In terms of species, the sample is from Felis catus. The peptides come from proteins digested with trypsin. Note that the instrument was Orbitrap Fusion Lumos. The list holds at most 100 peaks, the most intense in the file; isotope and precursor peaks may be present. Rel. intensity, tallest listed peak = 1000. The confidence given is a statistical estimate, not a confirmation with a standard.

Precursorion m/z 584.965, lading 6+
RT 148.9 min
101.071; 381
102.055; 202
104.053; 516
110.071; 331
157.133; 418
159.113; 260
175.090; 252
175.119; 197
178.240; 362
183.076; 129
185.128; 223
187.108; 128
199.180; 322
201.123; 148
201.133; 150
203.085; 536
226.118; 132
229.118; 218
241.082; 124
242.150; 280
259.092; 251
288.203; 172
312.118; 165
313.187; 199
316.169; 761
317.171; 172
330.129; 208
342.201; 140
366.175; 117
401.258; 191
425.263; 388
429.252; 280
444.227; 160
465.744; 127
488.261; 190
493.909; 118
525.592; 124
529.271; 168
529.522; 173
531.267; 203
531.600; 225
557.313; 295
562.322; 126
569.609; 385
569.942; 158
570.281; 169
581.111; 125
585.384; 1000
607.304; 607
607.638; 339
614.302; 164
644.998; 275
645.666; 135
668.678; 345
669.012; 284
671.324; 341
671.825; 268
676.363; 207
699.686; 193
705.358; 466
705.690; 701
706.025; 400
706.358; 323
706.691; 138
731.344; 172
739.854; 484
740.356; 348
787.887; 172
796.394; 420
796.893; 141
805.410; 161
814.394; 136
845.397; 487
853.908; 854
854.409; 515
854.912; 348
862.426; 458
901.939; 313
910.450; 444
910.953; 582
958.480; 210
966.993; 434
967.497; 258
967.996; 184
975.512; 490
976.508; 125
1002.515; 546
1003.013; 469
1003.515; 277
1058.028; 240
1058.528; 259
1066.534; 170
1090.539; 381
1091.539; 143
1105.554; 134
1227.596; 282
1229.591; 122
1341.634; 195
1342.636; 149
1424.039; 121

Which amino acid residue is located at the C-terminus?
R = arginine.

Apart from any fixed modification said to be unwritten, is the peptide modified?
The answer is no.

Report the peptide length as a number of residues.
The peptide is 31 residues long.

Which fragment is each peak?
y1 +R at 175.119, y2 +L at 288.203, y3 +H at 425.263, y4 +H at 562.322, y5 +N at 676.363, y6 +E at 805.410, y7 +G at 862.426, y8 +L at 975.512, y8^2 at 488.261, y9 +D at 1090.539, y10 +H at 1227.596, y10^2 at 614.302, y11 +N at 1341.634, y11^2 at 671.324, y12^2 +H at 739.854, y13^2 +L at 796.394, y13^3 at 531.267, y14^2 +D at 853.908, y14^3 at 569.609, y15^2 +I at 910.450, y15^3 at 607.304, y16^2 +L at 966.993, y16^3 at 644.998, y17^2 +A at 1002.515, y17^3 at 668.678, y18^2 +Q at 1066.534, b2 +MA at 203.085, b3 +L at 316.169, b4 +I at 429.252, b5 +Q at 557.313, y7-NH3 at 845.397, y8-NH3 at 958.480, y12-NH3^2 at 731.344, y13-NH3^2 at 787.887, y15-NH3^2 at 901.939, y18-NH3^2 at 1058.028, b8-H2O at 814.394, a2 at 175.090, a4 at 401.258, int. AL-CO at 157.133, int. SV-CO at 159.113, int. AL at 185.128, int. SV at 187.108, int. VE-CO at 201.123, int. VE at 229.118, int. EE-H2O at 241.082, int. IQ at 242.150, int. EE at 259.092, int. EEA-H2O at 312.118, int. AIQ at 313.187, int. EEA at 330.129, int. LID at 342.201, int. DLH at 366.175, immonium Q at 101.071, immonium E at 102.055, immonium M at 104.053, immonium H at 110.071, b3 M+1 at 317.171, y13^3 M+1 at 531.600, y14^3 M+1 at 569.942, y14^3 M+2 at 570.281, y15^3 M+1 at 607.638, y17^3 M+1 at 669.012, y11^2 M+1 at 671.825, y12^2 M+1 at 740.356, y13^2 M+1 at 796.893, y14^2 M+1 at 854.409, y14^2 M+2 at 854.912, y15^2 M+1 at 910.953, y16^2 M+1 at 967.497, y16^2 M+2 at 967.996, y8 M+1 at 976.508, y17^2 M+1 at 1003.013, y17^2 M+2 at 1003.515, y18-NH3^2 M+1 at 1058.528, y9 M+1 at 1091.539, y11 M+1 at 1342.636

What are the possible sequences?
MALIQMGSVEEAIQALIDLHNHDLGENHHLR, probability 0.99

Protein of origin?
Polypyrimidine tract-binding protein 1 (PTBP1, A0ABI8A5M5), residues 519 to 549.

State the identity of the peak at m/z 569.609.
The ion y14^3 gives the peak at m/z 569.609; it corresponds to the last 14 residues (DLHNHDLGENHHLR), charge 3+.